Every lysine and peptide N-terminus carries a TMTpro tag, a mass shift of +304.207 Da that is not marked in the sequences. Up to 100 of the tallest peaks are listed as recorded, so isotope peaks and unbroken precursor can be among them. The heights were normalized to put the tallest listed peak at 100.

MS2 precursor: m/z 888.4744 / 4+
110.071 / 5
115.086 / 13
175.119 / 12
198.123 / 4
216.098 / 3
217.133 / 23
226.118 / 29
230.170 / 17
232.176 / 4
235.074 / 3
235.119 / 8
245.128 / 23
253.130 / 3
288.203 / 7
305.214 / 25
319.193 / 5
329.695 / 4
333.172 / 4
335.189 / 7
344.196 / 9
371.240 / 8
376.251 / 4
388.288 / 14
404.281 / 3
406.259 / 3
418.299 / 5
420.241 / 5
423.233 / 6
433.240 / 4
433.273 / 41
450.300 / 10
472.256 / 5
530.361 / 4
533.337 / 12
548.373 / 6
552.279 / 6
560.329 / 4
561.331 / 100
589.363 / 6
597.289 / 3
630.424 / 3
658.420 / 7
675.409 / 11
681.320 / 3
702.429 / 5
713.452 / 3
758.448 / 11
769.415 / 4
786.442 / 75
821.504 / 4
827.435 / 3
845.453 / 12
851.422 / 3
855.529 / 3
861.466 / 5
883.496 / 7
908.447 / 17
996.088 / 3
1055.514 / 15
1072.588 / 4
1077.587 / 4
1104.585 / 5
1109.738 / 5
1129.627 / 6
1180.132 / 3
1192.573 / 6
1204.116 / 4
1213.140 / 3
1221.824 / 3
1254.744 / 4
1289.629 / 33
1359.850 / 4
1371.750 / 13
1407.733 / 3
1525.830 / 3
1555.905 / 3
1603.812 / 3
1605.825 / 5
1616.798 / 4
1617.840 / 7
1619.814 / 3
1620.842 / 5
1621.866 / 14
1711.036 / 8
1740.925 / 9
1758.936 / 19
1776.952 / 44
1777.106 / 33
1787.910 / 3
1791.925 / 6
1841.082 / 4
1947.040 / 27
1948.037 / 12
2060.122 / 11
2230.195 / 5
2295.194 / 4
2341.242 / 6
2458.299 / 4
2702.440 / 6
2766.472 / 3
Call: QQPQPFVQSM(+15.99)LPQKPHFGAVEETFR
ID confidence: near certain, 99%
Modified residues: oxidation on M10 | Error: -0.1 ppm | Share of listed intensity explained: 47% | From protein: Hydroxysteroid dehydrogenase-like protein 2 (Hsdl2, Q2TPA8) | Location: 363-387 | Organism: Mus musculus | Order not fixed by the main ion series: P3-Q4, F6-V7, Q8-M10, P12-Q13, A19-V20, T23-F24
Ion assignments: imm. H 110.071, y1 175.119, whole tag 305.214, internal PFV 344.196, y3 423.233, b1 433.273, internal QPFV 472.256, a2 533.337, y4 552.279, b2 561.331, internal PQK 658.420, y5 681.320, a4 758.448, b4-NH3 769.415, b4 786.442, y7 851.422, y12²⁺ 861.466, b5 883.496, y8 908.447, y9 1055.514, b7 1129.627, y10 1192.573, y11 1289.629, y14 1947.040, y14 isotope 1948.037, y15 2060.122, y17-CH4SO 2230.195

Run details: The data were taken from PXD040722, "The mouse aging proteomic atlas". The biological source of the sample is Mus musculus. Conditions of this sample: strain: C57BL/6J; genotype: wild type; mixed in run: ages 6, 15, 24 and 30 months. Enzyme: trypsin. Acquisition instrument: Orbitrap Fusion Lumos.